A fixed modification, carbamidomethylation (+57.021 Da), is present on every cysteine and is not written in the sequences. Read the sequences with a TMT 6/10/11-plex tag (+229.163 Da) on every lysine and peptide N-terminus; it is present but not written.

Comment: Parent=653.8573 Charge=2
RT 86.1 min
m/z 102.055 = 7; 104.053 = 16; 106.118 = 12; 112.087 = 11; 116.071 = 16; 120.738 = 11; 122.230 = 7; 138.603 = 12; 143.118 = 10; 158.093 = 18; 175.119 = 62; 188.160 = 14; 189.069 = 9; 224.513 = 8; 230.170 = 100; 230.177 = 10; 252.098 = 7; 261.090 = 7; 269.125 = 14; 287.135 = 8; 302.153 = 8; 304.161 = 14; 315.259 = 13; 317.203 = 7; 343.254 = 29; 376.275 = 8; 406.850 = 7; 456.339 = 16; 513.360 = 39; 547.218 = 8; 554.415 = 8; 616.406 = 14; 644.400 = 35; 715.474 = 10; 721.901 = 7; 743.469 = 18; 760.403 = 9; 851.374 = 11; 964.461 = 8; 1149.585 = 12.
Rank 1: LLGMVMEER 99%
Elemental formula: C53[13C]4H100N13[15N]O16S2
Monoisotopic mass: 1305.6988 Da
Error: +1.0 ppm
Matched intensity: 72%
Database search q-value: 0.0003
Neutral mass: 1305.700 Da
Order not fixed by the main ion series: M6-E7
Fragment annotation: 175.12 y1 | 304.16 y2 | 851.37 y7 | 964.46 y8 | 343.25 b1 | 456.34 b2 | 513.36 b3 | 644.40 b4 | 743.47 b5 | 158.09 y1-NH3 | 287.14 y2-NH3 | 547.22 y4-NH3 | 315.26 a1 | 616.41 a4 | 715.47 a5 | 189.07 int(GM) | 261.09 int(ME) | 302.15 int(LGM) | 102.06 imm. E | 104.05 imm. M | 112.09 imm. R-NH3 | 230.17 tag ion

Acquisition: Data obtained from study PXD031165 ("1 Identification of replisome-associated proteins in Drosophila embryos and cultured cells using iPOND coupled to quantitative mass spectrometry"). Organism: Drosophila melanogaster. The sample: material: whole embryos; time: 3-5 h after egg laying (post-MZT); extract: iPOND streptavidin pull-down of EdU-labelled nascent chromatin; multiplexed conditions: EdU pulse and thymidine chase replicates. Digestion: trypsin. The experiment used HCD for fragmentation.